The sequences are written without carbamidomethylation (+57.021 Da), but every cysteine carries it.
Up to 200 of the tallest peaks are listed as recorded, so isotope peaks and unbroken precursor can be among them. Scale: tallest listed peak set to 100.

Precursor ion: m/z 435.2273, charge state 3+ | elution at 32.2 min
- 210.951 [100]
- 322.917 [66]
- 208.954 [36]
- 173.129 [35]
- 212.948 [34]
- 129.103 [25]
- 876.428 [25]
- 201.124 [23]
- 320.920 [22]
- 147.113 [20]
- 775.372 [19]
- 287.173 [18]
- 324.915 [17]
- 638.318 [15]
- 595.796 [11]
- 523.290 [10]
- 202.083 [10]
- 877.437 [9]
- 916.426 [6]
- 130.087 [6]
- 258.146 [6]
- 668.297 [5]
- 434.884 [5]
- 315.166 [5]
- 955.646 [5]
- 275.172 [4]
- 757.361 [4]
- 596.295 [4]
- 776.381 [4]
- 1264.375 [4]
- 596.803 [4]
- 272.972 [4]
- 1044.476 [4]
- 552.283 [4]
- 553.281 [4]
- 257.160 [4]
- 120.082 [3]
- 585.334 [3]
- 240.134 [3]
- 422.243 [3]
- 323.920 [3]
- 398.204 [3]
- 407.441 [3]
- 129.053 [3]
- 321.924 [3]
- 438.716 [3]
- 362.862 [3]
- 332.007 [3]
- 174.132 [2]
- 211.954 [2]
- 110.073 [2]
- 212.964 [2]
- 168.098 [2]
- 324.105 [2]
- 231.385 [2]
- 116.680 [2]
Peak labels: {"147.113": "y1 +K", "275.172": "y2 +Q", "422.243": "y3 +F", "523.290": "y4 +T", "638.318": "y5 +D", "775.372": "y6 +H", "876.428": "y7 +T", "438.716": "y7^2", "552.283": "y10^2 +GGI", "595.796": "y11^2 +S", "201.124": "b2 +IS", "258.146": "b3 +G", "315.166": "b4 +G", "129.103": "y1-18", "130.087": "y1-17", "257.160": "y2-18", "757.361": "y6-18", "240.134": "b3-18", "173.129": "a2", "287.173": "a4", "202.083": "int SGG", "110.073": "imm H", "120.082": "imm F", "174.132": "a2+i", "596.295": "y11^2+i", "596.803": "y11^2+2i", "776.381": "y6+i", "877.437": "y7+i"}
Match: ISGGITHDTFQK
Estimated confidence: 0.99
Other candidates: none
Formula: C57H90N16O19
Calculated mass: 1302.6568 Da
Error: +2.5 ppm
Bond coverage: 11 of 11
From protein: Kelch-like protein 13 (KLHL13, Q9P2N7)
Location: 492-503
Neutral mass: 1302.660 Da
Stretches of unproven order: none

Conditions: Organism of origin: Homo sapiens. Fragmentation type: HCD.